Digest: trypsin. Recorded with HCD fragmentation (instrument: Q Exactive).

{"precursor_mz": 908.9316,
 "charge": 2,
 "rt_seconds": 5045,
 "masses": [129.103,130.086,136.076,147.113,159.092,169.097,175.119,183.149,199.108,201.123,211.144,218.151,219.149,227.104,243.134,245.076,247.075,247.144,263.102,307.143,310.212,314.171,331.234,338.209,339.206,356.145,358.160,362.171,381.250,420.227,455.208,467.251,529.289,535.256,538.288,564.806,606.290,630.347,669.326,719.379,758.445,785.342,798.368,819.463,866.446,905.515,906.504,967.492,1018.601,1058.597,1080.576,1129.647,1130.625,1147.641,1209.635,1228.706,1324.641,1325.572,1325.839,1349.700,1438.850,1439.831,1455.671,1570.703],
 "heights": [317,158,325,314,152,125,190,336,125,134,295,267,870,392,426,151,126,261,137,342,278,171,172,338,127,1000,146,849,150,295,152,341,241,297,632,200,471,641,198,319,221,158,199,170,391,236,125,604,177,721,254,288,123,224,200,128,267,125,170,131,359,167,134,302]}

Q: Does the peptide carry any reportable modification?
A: Yes, this peptide has carbamidomethylation on C14.

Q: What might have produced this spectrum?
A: VFDMDELTFIADLC(cam)K (0.99)

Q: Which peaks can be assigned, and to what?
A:
ion	m/z
y1-H2O	129.10
y1-NH3	130.09
y1	147.11
a2	219.15
b2	247.14
y2	307.14
int. DEL	358.16
b3	362.17
y3	420.23
y4	535.26
y5	606.29
y6	719.38
y7	866.45
y8	967.49
y9	1080.58
y11	1324.64
y12	1455.67
y13	1570.70

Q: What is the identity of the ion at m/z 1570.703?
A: At m/z 1570.703 the ion is y13, which denotes the last 13 residues (DMDELTFIADLCK), charge 1+.

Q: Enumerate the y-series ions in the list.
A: y1, y2, y3, y4, y5, y6, y7, y8, y9, y11, y12 and y13.

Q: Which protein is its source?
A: Aminotransferase class I/classII large domain-containing protein (PSYICH_LOCUS2554, A0A9P0CKZ5), residues 189 to 203.